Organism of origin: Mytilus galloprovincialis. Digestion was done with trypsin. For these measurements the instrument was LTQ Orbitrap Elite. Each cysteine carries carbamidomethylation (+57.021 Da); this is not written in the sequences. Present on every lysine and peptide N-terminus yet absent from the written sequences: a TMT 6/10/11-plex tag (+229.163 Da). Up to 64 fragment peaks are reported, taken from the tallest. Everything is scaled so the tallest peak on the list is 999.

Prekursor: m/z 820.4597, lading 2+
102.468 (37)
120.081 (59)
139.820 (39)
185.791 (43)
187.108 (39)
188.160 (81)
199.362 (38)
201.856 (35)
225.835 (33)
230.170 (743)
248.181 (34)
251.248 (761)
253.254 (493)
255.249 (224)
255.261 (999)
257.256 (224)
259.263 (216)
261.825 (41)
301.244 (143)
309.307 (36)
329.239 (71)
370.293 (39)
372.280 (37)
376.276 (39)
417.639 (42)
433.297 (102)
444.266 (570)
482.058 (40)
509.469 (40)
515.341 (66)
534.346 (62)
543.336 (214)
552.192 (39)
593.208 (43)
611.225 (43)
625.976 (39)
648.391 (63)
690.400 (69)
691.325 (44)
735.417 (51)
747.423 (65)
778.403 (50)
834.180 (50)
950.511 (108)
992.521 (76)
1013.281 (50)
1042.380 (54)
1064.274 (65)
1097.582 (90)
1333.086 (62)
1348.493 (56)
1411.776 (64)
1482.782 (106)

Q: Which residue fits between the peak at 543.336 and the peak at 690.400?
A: Taking the difference yields 147.064, in agreement with phenylalanine (F), residue mass 147.068.

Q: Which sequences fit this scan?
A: VDVFGTGSNTGK
P(correct): 0.99

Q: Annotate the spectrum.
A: y_1 376.276; y_2 433.297; y_3 534.346; y_4 648.391; y_5 735.417; y_8 950.511; y_9 1097.582; b_1 329.239; b_2 444.266; b_3 543.336; b_4 690.400; b_5 747.423; b_8 992.521; a_1 301.244; a_3 515.341; imm. F 120.081; tag ion 230.170

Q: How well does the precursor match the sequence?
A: The m/z calculates to 820.4564, so the error is +4.0 ppm.

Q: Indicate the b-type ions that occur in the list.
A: b1, b2, b3, b4, b5 and b8.